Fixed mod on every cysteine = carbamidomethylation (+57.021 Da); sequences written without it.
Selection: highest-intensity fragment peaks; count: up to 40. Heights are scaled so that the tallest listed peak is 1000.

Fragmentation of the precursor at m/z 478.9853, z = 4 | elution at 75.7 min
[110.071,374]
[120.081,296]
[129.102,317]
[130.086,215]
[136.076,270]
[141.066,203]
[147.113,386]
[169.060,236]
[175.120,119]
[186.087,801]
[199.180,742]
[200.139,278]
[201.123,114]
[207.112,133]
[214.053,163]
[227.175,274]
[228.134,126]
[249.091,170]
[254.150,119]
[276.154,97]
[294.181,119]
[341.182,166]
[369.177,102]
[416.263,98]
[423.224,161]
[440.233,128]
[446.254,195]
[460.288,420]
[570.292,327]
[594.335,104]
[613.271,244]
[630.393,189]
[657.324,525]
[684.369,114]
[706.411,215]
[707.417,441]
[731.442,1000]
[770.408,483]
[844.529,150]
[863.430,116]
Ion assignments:
y1 175.120
y4 460.288
b11^2 613.271
Imm-H 110.071
Imm-Y 136.076
Best match: HMGLVGDHYTNPMTLAR (60%); EDENILFIDASKDFEK (15%); something else (25%)
Neutral mass: 1911.912 Da
Likely co-fragmented peptide: ILTTLQIR [z=2] - b2 227.175, y3 416.263, y5 630.393, y6 731.442, y7 844.529

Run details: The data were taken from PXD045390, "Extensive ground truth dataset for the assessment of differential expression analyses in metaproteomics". Digested with trypsin. Acquisition details: instrument Orbitrap Exploris 480, fragmentation HCD.